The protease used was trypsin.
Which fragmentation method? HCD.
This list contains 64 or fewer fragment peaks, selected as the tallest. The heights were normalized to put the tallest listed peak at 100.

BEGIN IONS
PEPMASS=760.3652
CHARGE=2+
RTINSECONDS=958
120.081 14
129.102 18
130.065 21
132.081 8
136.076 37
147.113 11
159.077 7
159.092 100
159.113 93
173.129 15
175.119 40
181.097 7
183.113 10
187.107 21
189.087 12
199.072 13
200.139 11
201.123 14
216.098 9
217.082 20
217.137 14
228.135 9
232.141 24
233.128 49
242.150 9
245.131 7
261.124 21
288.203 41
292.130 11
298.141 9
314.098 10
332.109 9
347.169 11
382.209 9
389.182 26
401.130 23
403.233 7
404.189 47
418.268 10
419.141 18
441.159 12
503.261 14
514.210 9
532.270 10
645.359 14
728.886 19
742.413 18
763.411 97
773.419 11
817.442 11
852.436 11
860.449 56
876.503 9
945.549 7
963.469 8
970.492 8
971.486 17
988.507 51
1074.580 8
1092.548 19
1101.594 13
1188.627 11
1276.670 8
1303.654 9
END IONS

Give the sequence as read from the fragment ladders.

A neutral mass of 1518.716 Da follows from the precursor at m/z 760.3652 with charge 2+.

y ladder as read from the C-terminus, with water plus a proton (19.018) as the base:
y1 175.119: +156.101 = R
y2 288.203: +113.084 = L/I
y3 403.233: +115.030 = D
y4 532.270: +129.037 = E
y5 645.359: +113.089 = L/I
y6 773.419: +128.060 = Q
y7 860.449: +87.030 = S
y8 988.507: +128.058 = Q
y9 1101.594: +113.087 = L/I
y10 1188.627: +87.033 = S
y11 1303.654: +115.027 = D
Step from the final y ion to the whole peptide (MH+): 216.07 = a gap that fits D + T, or E + S (order open)

In the b series, reading runs from the N-terminus and begins at a proton (1.007):
b2 217.082: +216.075 = a gap that fits C + L/I, or D + T, or E + S (order open)
b3 332.109: +115.027 = D
b4 419.141: +87.032 = S

Partial sequence: {216.075}DSLQSQLEDLR. Mass does not tell L from I, so L stands for either.

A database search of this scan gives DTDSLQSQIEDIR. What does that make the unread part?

The gap of 216.075 is DT, calculated 216.075.
Whole peptide: calculated 1518.716 Da, measured 1518.716.

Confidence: 0.99
What each peak is: y7 at 860.449; y8 at 988.507; y2 at 288.203; y1 at 175.119; b4-18 at 401.130; b2 at 217.082; b4 at 419.141; y8-17 at 971.486; y5 at 645.359; b2-18 at 199.072; y9 at 1101.594; a2 at 189.087; y6 at 773.419; y10 at 1188.627; b3-18 at 314.098; y4 at 532.270; y11 at 1303.654; b3 at 332.109; b5-18 at 514.210; y8-18 at 970.492; y3 at 403.233